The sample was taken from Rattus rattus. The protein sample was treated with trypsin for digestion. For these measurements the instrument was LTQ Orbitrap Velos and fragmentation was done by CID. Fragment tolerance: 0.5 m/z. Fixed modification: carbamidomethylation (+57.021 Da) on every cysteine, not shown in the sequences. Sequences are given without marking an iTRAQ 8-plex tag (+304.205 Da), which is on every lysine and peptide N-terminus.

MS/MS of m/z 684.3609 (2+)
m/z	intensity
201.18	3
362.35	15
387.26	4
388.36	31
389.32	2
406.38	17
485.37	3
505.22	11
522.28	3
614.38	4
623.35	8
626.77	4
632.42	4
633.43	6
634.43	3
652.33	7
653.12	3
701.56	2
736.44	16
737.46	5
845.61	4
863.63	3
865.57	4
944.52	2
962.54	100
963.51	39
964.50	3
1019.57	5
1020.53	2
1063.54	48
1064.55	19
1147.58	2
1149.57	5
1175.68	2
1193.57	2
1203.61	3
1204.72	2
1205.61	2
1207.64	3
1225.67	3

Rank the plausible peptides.
#1 TPELTW[+31.9898]ER (prob. 90%)

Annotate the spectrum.
y7 962.54
y7 13C 963.51
b1 406.38
y5 736.44
y3-NH3 505.22
y4 623.35
y5 13C 737.46
y6 865.57
b3 632.42
b3-H2O 614.38
y3 522.28
b2-H2O 485.37
y7-H2O 944.52
b7-H2O 1175.68
b7 1193.57

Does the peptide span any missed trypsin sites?
The peptide contains none.

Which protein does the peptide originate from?
S-adenosylhomocysteine hydrolase-like protein 1 (Ahcyl1, B5DFN2, Rattus norvegicus), residues 364 to 371; the same sequence is also encoded elsewhere (other genes: 1).